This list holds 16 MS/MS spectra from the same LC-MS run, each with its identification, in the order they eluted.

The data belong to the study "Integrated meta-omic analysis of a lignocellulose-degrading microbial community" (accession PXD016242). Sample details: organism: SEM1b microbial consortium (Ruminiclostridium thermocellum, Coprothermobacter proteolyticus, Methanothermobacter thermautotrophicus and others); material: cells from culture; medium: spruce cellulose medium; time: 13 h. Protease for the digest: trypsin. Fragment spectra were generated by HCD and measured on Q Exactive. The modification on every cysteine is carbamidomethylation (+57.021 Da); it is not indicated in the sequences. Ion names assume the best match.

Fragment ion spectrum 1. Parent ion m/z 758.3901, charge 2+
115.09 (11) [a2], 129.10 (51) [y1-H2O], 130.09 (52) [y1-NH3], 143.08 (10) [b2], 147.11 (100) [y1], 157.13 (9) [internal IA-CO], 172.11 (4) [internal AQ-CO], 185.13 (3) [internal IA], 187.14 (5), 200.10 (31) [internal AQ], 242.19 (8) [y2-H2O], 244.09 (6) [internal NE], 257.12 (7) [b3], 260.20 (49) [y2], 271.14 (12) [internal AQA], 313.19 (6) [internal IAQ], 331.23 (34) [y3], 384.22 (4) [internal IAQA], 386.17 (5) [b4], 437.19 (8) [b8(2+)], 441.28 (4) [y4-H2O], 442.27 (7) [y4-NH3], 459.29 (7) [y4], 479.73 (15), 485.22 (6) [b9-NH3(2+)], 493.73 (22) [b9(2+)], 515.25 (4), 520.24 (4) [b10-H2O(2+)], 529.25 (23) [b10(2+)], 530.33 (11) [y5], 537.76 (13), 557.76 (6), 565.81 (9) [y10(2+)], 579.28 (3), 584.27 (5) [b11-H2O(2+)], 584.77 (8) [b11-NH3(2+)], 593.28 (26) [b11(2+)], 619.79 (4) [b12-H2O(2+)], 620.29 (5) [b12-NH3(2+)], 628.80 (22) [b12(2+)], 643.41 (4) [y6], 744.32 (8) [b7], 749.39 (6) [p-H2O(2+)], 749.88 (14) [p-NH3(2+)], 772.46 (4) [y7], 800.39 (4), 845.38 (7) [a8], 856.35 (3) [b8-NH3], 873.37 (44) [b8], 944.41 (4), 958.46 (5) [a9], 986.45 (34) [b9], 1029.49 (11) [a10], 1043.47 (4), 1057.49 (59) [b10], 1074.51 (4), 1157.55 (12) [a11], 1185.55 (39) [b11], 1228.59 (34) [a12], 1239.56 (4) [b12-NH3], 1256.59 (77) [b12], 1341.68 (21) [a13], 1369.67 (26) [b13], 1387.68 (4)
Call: AANESRDEIAQAIK, probability 99%
Calculated monoisotopic mass: 1514.7689 Da
Matched intensity: 94%
Bonds covered: 10 of 13
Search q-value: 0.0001
Organism: Acetivibrio thermocellus

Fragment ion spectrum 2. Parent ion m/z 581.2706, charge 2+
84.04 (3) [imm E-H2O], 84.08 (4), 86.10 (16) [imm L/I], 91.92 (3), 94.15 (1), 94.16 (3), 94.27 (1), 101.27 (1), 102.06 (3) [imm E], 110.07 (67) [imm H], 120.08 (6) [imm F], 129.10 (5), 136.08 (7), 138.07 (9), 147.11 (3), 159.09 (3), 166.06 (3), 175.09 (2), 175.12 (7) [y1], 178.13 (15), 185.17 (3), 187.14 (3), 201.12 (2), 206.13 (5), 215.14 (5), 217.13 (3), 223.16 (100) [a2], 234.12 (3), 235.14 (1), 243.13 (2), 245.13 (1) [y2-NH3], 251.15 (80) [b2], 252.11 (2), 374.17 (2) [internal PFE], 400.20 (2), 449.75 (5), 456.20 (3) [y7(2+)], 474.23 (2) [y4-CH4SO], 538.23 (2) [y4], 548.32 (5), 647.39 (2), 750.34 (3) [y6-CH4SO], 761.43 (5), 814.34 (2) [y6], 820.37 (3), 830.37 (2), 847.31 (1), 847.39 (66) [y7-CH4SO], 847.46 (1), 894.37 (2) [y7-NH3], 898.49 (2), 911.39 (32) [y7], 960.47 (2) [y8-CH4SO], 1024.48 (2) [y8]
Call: HLPFEEM[Oxidation]SR, probability 99%
Calculated monoisotopic mass: 1160.5284 Da
Matched intensity: 77%
Bonds covered: 5 of 8
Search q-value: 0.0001
Organism: Coprothermobacter proteolyticus

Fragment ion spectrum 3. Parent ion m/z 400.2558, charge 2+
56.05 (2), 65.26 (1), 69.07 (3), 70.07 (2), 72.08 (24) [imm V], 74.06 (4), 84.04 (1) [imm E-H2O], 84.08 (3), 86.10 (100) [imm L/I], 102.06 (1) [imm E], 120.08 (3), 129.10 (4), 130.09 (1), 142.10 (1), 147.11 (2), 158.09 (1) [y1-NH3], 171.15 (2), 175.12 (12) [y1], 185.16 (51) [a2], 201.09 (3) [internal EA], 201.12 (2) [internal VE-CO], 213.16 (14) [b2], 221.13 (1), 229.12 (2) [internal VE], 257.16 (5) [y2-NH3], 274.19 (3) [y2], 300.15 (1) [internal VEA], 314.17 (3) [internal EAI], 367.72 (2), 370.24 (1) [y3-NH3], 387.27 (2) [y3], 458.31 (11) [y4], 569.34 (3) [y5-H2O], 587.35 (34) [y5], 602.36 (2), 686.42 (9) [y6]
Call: IVEAIVR, probability 99%
Calculated monoisotopic mass: 798.4963 Da
Matched intensity: 90%
Bonds covered: 6 of 6
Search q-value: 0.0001
Organism: Acetivibrio thermocellus

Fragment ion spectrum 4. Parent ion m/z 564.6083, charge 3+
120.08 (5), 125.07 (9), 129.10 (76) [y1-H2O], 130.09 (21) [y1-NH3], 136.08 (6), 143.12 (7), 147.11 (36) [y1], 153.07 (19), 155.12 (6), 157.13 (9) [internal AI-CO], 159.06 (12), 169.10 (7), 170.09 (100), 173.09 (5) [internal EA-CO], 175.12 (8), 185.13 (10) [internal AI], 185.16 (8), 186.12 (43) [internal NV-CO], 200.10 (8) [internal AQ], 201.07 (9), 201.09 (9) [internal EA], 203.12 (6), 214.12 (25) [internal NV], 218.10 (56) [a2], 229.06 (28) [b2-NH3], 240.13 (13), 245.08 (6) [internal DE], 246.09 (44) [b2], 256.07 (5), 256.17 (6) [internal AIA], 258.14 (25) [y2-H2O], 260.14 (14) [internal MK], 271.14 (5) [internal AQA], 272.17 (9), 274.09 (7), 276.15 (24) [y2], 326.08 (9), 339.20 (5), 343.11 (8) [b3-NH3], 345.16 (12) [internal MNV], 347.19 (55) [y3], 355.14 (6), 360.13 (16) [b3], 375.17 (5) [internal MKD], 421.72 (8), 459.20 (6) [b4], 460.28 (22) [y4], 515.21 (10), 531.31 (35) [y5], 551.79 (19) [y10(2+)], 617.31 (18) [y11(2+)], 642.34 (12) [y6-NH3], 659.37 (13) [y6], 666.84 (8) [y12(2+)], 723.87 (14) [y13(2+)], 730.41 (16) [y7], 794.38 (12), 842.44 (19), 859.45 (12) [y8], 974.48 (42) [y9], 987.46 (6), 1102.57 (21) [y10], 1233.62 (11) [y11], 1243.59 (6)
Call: NMNVMKDEAQAIAEK, probability 99%
Calculated monoisotopic mass: 1690.8018 Da
Matched intensity: 72%
Bonds covered: 13 of 14
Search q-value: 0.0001
Organism: Coprothermobacter proteolyticus

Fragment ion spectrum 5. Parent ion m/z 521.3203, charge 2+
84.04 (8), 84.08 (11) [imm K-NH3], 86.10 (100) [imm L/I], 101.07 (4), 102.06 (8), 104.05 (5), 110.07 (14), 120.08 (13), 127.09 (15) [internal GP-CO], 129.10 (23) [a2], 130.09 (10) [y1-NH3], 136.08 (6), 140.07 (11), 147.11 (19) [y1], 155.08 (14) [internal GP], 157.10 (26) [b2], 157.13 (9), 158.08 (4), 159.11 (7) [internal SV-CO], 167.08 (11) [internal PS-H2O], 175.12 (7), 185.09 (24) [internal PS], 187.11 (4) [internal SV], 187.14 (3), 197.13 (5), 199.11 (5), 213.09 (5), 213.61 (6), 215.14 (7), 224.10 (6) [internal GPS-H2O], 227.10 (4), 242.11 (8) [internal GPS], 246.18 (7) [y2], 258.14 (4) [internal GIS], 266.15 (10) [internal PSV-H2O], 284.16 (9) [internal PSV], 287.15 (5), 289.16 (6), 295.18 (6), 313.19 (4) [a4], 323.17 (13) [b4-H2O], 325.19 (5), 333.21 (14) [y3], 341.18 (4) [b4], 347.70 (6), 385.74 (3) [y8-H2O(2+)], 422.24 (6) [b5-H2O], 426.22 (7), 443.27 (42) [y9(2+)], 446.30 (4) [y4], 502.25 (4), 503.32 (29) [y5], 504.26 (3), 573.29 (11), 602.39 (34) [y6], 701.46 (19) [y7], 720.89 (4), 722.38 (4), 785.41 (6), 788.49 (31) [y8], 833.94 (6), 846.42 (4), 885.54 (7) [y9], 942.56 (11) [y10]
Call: VGPSVVGISVK, probability 99%
Calculated monoisotopic mass: 1040.6230 Da
Matched intensity: 72%
Bonds covered: 10 of 10
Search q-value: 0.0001
Organism: Acetivibrio thermocellus

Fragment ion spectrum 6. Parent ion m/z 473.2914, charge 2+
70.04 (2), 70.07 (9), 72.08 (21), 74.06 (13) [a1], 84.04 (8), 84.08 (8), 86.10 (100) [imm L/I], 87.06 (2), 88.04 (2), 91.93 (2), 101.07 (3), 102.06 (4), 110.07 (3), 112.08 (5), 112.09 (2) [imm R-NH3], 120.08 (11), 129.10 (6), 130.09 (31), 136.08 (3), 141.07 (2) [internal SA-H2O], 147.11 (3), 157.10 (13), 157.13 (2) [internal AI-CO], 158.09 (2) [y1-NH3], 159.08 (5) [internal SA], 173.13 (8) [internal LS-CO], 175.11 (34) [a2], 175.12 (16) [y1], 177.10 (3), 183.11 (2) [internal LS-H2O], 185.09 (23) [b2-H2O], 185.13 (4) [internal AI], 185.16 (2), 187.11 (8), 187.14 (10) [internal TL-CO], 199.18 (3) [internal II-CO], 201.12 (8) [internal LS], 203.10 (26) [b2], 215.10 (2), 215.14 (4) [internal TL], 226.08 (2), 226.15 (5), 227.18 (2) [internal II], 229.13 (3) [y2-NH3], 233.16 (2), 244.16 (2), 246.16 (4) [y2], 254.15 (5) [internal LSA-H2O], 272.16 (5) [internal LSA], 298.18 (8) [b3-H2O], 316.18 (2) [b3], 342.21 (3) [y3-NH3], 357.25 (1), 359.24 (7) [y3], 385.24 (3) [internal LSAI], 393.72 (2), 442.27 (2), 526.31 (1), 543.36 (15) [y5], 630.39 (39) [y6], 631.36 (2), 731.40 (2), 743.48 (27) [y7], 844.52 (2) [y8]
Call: TTLSAIIAR, probability 99%
Calculated monoisotopic mass: 944.5655 Da
Matched intensity: 70%
Bonds covered: 7 of 8
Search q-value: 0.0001
Organism: Thermoclostridium stercorarium

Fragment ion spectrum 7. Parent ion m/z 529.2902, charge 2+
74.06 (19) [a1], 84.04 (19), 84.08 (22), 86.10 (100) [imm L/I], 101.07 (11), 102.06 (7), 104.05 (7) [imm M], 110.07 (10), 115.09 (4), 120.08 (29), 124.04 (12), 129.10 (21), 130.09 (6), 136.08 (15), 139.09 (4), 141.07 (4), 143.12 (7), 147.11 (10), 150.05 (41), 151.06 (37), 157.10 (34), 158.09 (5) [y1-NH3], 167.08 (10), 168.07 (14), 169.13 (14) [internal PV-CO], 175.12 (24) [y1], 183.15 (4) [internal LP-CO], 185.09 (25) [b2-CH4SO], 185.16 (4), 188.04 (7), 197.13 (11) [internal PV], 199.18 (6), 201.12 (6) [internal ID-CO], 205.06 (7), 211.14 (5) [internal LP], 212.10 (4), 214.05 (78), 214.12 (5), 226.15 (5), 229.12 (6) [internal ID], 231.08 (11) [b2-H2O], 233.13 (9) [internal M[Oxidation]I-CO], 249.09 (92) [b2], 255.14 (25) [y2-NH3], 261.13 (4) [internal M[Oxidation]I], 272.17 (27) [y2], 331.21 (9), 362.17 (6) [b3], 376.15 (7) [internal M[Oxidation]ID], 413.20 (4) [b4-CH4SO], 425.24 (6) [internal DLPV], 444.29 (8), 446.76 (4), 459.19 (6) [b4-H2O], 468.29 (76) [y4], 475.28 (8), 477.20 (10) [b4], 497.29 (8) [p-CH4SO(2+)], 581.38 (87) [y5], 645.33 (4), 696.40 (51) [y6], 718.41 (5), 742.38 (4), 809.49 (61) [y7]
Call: TM[Oxidation]IDLPVPR, probability 99%
Calculated monoisotopic mass: 1056.5638 Da
Matched intensity: 60%
Bonds covered: 6 of 8
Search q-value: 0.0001
Organism: Tepidimicrobium xylanilyticum

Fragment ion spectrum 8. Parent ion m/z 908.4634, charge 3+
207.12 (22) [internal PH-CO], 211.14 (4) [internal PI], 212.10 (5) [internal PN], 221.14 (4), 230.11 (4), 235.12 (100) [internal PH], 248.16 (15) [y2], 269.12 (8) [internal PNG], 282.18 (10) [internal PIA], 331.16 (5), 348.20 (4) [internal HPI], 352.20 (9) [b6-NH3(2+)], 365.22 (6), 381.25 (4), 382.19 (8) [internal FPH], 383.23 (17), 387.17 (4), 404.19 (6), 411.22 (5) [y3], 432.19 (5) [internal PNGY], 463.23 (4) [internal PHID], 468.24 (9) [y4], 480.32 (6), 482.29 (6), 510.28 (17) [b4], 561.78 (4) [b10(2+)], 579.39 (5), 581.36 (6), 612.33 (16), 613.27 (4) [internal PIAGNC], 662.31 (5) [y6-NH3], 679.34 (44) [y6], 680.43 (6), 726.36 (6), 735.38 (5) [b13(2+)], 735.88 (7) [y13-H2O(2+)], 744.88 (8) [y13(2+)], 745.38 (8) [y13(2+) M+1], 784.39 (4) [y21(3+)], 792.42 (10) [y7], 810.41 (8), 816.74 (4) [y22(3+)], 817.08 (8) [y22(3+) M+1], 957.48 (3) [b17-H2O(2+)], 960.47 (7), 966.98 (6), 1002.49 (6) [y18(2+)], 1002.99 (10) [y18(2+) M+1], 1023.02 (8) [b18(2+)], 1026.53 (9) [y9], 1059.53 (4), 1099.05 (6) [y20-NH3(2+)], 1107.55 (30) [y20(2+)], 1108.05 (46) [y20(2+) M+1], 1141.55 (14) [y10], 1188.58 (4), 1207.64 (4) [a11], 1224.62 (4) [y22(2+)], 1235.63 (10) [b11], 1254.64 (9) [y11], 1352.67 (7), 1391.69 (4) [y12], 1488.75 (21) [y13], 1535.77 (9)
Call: KFPHPIAGNCLPHIDSFLPNGYTK, probability 99%
Calculated monoisotopic mass: 2722.3690 Da
Matched intensity: 78%
Bonds covered: 15 of 23
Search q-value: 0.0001
Organism: Acetivibrio thermocellus

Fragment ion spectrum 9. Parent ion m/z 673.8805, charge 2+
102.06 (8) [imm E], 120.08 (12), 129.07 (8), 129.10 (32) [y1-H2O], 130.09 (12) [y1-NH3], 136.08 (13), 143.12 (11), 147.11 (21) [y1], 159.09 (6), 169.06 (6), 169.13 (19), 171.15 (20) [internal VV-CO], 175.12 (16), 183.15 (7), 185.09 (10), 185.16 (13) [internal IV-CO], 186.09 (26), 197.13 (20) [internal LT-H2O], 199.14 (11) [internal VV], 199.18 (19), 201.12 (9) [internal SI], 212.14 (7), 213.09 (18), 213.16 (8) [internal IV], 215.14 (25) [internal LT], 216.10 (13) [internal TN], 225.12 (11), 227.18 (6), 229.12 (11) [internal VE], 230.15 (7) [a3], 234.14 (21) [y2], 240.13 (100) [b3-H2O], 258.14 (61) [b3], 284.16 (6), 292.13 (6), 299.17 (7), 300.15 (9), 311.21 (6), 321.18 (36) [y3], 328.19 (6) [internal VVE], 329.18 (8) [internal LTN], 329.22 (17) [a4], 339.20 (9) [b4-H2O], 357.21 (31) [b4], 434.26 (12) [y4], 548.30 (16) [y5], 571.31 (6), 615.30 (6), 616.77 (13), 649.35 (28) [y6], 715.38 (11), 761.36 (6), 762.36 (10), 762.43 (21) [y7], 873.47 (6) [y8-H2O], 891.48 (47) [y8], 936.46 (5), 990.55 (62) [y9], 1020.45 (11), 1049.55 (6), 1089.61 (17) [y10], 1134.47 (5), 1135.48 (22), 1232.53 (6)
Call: GSIVVELTNISSK, probability 99%
Calculated monoisotopic mass: 1345.7453 Da
Matched intensity: 68%
Bonds covered: 10 of 12
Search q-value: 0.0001
Organism: Acetivibrio thermocellus

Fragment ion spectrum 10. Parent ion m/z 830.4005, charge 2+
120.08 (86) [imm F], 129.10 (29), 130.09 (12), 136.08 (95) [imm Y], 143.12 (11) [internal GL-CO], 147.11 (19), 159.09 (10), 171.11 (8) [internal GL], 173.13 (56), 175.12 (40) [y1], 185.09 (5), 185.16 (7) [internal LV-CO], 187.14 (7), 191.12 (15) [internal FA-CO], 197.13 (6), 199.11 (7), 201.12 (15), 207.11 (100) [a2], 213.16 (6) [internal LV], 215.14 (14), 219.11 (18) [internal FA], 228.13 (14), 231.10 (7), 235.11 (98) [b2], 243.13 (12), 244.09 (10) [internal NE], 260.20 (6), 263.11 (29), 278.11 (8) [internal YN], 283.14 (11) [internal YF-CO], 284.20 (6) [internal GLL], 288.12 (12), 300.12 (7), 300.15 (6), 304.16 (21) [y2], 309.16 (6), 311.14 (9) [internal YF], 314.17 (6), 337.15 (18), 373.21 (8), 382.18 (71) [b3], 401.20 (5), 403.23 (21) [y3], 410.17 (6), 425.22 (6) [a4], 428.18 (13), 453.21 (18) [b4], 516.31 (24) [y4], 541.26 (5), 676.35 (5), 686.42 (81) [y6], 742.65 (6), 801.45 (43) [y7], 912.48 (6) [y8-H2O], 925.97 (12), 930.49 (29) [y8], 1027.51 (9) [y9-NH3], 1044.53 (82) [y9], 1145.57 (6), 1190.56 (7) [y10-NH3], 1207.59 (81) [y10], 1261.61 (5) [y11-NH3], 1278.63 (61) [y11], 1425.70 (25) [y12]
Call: AYFAYNEDGLLVER, probability 90%
Calculated monoisotopic mass: 1658.7940 Da
Matched intensity: 75%
Bonds covered: 11 of 13
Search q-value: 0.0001
Organism: Acetivibrio thermocellus

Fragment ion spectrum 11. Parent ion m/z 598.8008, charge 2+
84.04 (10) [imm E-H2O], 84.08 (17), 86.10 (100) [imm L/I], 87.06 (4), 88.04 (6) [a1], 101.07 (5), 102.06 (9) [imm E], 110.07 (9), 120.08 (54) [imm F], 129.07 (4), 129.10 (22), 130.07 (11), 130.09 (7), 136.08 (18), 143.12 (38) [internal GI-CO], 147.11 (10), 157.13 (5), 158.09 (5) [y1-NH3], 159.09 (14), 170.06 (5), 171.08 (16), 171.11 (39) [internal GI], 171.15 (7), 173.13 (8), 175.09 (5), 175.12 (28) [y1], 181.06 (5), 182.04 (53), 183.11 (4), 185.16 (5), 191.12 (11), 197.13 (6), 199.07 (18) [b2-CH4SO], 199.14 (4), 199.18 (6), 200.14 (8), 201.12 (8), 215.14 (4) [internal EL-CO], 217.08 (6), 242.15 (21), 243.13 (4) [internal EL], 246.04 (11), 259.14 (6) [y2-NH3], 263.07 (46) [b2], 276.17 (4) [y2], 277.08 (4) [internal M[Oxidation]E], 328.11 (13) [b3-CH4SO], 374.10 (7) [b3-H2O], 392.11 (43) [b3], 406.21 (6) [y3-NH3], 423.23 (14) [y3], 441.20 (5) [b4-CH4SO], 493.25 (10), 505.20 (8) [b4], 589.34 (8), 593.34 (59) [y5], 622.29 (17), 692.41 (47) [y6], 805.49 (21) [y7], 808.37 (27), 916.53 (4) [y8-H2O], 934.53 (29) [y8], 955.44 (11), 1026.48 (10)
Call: DM[Oxidation]ELVGIFTR, probability 99%
Calculated monoisotopic mass: 1195.5907 Da
Matched intensity: 61%
Bonds covered: 7 of 9
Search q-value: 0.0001
Organism: Acetivibrio thermocellus

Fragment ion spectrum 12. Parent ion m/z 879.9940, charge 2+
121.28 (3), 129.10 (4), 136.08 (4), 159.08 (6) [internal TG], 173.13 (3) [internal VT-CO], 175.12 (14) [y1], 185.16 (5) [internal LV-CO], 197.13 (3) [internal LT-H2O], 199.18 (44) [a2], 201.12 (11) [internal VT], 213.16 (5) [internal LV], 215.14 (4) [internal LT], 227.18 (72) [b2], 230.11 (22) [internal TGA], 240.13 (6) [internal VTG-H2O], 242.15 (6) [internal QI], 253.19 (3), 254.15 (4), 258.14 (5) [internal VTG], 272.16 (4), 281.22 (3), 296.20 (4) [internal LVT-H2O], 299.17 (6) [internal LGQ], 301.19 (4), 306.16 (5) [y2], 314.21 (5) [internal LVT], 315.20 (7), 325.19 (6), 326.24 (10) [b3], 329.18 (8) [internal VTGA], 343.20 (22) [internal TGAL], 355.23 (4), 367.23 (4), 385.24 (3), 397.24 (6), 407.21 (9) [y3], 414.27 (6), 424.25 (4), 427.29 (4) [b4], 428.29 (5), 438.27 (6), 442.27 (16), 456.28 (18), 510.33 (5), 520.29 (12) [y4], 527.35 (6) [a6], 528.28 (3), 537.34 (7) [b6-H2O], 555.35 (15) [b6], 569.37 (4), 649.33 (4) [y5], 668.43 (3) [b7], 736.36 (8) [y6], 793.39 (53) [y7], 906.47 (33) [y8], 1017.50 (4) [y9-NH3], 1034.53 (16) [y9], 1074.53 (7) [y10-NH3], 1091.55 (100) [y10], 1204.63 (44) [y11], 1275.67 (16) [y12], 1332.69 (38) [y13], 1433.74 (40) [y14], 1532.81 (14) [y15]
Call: ILVTGALGQIGSELTMR, probability 99%
Calculated monoisotopic mass: 1757.9710 Da
Matched intensity: 85%
Bonds covered: 15 of 16
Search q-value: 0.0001
Organism: Tepidimicrobium xylanilyticum

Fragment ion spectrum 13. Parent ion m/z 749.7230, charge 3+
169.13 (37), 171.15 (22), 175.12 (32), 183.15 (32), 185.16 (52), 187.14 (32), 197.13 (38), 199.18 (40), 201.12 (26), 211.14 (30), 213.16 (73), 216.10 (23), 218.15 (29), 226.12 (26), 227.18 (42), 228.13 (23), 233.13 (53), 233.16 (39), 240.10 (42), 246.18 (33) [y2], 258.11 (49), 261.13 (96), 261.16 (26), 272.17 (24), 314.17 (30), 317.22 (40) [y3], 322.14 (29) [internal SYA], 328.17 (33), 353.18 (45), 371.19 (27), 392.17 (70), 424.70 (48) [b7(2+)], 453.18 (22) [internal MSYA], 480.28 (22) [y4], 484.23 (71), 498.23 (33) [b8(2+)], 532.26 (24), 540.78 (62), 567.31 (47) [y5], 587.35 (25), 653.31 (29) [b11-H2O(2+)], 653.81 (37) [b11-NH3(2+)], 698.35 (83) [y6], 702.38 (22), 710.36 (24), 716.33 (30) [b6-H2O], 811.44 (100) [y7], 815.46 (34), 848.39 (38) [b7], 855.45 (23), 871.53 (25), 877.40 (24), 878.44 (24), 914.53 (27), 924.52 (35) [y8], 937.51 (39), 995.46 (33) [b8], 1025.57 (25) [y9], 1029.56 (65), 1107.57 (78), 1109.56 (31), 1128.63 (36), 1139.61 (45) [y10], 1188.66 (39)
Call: [Gln->pyro-Glu]-QELDKHNFINTLIMSYAVK, probability 99%
Calculated monoisotopic mass: 2246.1405 Da
Matched intensity: 29%
Bonds covered: 11 of 18
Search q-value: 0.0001
Organism: Acetivibrio thermocellus

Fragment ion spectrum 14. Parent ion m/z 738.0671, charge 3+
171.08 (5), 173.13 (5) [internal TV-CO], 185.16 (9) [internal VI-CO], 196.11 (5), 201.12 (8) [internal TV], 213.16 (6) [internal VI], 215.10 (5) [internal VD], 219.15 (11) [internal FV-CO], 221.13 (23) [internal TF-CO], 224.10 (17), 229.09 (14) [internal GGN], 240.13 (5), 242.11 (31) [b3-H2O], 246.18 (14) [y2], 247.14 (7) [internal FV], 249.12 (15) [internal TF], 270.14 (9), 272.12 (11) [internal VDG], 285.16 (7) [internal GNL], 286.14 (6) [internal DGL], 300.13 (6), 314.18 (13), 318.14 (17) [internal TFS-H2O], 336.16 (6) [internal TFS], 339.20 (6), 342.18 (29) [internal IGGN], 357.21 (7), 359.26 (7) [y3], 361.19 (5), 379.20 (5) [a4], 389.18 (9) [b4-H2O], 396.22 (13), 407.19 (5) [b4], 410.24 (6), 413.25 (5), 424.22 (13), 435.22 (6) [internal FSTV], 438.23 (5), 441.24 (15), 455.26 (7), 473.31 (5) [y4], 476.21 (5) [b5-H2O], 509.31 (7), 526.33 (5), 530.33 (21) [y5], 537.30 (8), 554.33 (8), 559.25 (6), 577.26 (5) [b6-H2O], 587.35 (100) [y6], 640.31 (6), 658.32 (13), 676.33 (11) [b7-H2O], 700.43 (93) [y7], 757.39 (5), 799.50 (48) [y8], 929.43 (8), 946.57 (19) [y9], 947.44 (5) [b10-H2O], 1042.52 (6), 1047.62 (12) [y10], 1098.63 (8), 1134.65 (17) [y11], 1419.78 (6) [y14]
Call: GTTFSTVVDGLSTFVIGGNLVK, probability 99%
Calculated monoisotopic mass: 2211.1787 Da
Matched intensity: 73%
Bonds covered: 12 of 21
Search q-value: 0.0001
Organism: Coprothermobacter proteolyticus

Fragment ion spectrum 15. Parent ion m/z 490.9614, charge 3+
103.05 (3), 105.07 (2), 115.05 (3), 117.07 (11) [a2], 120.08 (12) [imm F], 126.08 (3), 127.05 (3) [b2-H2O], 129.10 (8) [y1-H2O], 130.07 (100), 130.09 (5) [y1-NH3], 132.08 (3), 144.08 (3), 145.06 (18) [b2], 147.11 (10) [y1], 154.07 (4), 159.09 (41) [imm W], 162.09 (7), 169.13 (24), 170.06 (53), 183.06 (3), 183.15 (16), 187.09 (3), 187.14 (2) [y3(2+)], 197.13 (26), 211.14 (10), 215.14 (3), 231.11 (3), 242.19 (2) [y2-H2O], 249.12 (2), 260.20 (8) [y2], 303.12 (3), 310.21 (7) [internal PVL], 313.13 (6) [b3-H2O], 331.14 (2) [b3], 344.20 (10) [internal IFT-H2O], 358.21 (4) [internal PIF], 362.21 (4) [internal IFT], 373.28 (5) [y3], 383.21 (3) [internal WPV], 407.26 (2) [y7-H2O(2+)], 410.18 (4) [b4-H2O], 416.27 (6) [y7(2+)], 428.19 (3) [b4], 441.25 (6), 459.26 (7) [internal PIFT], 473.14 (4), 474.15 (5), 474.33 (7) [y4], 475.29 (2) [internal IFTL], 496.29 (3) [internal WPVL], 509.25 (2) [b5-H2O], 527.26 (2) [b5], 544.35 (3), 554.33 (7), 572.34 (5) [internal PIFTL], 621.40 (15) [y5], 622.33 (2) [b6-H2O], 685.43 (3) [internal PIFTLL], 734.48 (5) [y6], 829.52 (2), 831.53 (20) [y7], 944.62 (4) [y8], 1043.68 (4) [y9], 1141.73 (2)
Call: GSWPVLPIFTLLK, probability 99%
Calculated monoisotopic mass: 1469.8646 Da
Matched intensity: 46%
Bonds covered: 11 of 12
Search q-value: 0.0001
Organism: Acetivibrio thermocellus

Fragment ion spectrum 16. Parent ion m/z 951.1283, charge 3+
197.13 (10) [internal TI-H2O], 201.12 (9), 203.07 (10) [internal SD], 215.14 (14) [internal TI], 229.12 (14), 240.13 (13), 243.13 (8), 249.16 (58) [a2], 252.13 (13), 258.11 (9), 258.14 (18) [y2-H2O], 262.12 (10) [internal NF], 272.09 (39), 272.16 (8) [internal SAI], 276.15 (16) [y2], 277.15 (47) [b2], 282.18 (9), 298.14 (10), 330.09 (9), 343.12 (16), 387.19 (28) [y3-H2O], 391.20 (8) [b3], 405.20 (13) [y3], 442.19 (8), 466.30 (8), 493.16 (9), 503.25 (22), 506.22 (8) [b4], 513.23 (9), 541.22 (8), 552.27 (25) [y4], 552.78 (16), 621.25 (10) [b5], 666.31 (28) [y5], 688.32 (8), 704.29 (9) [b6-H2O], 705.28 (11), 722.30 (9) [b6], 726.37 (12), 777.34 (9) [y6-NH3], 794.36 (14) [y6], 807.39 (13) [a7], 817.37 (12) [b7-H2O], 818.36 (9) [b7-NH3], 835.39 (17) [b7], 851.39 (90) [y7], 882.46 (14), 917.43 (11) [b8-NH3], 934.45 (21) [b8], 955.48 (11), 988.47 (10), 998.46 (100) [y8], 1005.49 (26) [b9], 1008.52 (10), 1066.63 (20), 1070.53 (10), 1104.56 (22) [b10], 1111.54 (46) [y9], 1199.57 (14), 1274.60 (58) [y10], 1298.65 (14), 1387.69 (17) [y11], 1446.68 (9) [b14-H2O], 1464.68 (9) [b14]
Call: YLNDDTIVAVSDSAIYLFGQNFEEK, probability 99%
Calculated monoisotopic mass: 2850.3600 Da
Matched intensity: 69%
Bonds covered: 19 of 24
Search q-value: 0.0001
Organism: Acetivibrio thermocellus